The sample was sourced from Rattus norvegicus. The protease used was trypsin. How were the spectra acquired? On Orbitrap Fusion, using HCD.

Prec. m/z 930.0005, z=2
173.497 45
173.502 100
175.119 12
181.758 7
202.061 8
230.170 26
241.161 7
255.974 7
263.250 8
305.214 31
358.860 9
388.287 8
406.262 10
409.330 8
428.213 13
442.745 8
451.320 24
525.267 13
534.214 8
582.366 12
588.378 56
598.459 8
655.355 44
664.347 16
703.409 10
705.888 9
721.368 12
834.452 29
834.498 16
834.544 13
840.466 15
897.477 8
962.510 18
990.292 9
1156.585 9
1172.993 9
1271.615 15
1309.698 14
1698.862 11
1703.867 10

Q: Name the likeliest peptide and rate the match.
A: (tmtpro)-TEEGLQGHDHK(tmtpro)
Confidence in the match: 99%

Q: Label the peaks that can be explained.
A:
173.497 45 ?
173.502 100 ?
175.119 12 ?
181.758 7 ?
202.061 8 ?
230.170 26 ?
241.161 7 ?
255.974 7 ?
263.250 8 ?
305.214 31 whole tag
358.860 9 ?
388.287 8 ?
406.262 10 b(1)
409.330 8 ?
428.213 13 int(EGLQ)
442.745 8 ?
451.320 24 y(1)
525.267 13 ?
534.214 8 ?
582.366 12 ?
588.378 56 y(2)
598.459 8 ?
655.355 44 ?
664.347 16 b(3)
703.409 10 y(3)
705.888 9 ?
721.368 12 b(4)
834.452 29 b(5)
834.498 16 ?
834.544 13 ?
840.466 15 y(4)
897.477 8 y(5)
962.510 18 b(6)
990.292 9 ?
1156.585 9 b(8)
1172.993 9 ?
1271.615 15 b(9)
1309.698 14 ?
1698.862 11 ?
1703.867 10 ?

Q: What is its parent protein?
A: Complex I intermediate-associated protein 30, mitochondrial (Ndufaf1, A6HPG9), residues 56 to 66.

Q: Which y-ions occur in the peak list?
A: y1, y2, y3, y4 and y5.